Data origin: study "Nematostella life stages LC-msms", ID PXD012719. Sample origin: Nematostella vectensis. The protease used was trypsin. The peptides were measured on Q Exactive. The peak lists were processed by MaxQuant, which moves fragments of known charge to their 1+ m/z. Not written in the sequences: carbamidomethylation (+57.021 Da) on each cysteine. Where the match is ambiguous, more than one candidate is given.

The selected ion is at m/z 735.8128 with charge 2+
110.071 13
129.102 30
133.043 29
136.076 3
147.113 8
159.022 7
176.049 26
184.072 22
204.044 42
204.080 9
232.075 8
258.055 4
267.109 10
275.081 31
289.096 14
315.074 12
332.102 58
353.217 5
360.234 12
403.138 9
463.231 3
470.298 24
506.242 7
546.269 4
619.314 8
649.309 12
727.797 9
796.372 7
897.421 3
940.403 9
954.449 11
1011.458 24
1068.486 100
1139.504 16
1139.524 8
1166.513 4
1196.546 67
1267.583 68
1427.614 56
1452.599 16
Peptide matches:
* (+43.01)-CAGAGGGTFCEGRK, 0.90
Precursor error: -2.0 ppm; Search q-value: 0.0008; Protein: Chitin-binding type-2 domain-containing protein (NEMVEDRAFT_v1g180912, A7RQV4); Order not shown by the fragments: C10-E11, G12-R13
Matched peaks: {"y10": 1068.486, "y13": 1267.583, "y12": 1196.546, "b3": 332.102, "b1": 204.044, "b2": 275.081, "y1-H2O": 129.102, "C(cam) immonium": 133.043, "a1": 176.049, "y9": 1011.458, "y5": 649.309, "y3": 360.234, "y8": 954.449, "b4": 403.138, "y1": 147.113, "y11": 1139.524, "y9++": 506.242, "y6": 796.372, "y7": 897.421}